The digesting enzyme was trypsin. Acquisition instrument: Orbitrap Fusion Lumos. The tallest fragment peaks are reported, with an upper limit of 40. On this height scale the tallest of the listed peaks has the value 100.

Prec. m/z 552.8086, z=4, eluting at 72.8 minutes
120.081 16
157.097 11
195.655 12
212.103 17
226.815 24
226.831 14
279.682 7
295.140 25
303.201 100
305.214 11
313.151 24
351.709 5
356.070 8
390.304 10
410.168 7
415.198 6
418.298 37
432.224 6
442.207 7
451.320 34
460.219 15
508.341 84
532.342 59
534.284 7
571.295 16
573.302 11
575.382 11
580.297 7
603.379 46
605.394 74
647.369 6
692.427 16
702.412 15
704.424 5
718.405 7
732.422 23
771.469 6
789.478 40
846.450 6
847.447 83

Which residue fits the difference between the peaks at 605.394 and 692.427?
It works out to 87.033, which fits serine (S) (residue mass 87.032).

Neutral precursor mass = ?
(m/z − 1.00728) × 4 = 2207.205 Da.

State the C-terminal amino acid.
It is lysine (K).

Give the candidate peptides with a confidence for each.
[TMTpro]-INAEDPNTFLPSPGK[TMTpro] - 99%

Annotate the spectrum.
451.320 is y1, 508.341 is y2, 605.394 is y3, 303.201 is y3^2, 692.427 is y4, 789.478 is y5, 418.298 is b1, 532.342 is b2, 603.379 is b3, 732.422 is b4, 847.447 is b5, 771.469 is y5-18, 390.304 is a1, 575.382 is a3, 704.424 is a4, 212.103 is internal-PN, 295.140 is internal-PNT-18, 313.151 is internal-PNT, 460.219 is internal-PNTF, 573.302 is internal-PNTFL, 120.081 is immonium F, 305.214 is whole tag

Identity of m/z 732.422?
m/z 732.422 is b4: the first 4 residues (INAE), charge 1+.

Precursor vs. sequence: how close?
By calculation the m/z is 552.8094, which means an error of -1.4 ppm.

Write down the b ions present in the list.
b1, b2, b3, b4 and b5.